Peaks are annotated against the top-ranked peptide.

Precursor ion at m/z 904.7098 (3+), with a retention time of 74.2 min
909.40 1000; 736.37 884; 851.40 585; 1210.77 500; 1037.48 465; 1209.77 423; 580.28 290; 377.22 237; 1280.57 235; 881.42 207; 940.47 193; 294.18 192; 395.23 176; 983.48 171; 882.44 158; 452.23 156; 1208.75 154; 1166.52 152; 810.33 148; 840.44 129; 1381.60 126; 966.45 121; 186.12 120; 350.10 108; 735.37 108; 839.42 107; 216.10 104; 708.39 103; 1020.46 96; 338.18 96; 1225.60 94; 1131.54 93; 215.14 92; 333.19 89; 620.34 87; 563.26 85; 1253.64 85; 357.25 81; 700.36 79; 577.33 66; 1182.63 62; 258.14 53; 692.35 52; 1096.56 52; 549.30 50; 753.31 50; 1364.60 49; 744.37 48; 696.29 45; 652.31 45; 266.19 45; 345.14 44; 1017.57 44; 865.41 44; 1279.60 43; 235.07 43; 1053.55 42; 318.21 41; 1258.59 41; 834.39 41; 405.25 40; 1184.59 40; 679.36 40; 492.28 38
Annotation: y2 +YR = 338.18 | y3 +N = 452.23 | y4 +Q = 580.28 | y5 +V = 679.36 | y6 +G = 736.37 | y7 +D = 851.40 | y8 +W = 1037.48 | y9 +E = 1166.52 | y10 +N = 1280.57 | y11 +T = 1381.60 | b3 +GIS = 258.14 | y4-NH3 = 563.26 | y7-NH3 = 834.39 | y8-NH3 = 1020.46 | y11-NH3 = 1364.60 | int(TNE) = 345.14 | int(SM(+15.99)D) = 350.10
Interpretation: GISM(+15.99)DGC(+57.02)YSTGWTNEWDGVQNYR
Certainty: 99%
PTMs: oxidation on M4 and carbamidomethylation on C7
Molecular formula: C115H162N32O41S2
Calculated mass: 2711.1017 Da
Mass error: +2.2 ppm
Intensity explained: 37%
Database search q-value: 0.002
Source protein: Dermatopontin (DPMN_014567, A0A9D4N9X5)
Position in protein: 121-143
Species: Dreissena polymorpha
Residues the ladder does not order: G1-S3, M4-W12, Y22-R23

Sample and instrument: Sample: Dreissena polymorpha. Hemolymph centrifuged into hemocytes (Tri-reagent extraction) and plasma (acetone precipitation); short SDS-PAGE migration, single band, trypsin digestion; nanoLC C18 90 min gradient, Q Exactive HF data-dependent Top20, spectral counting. Enzyme: trypsin. The mass spectrometer used for acquisition was Q Exactive HF.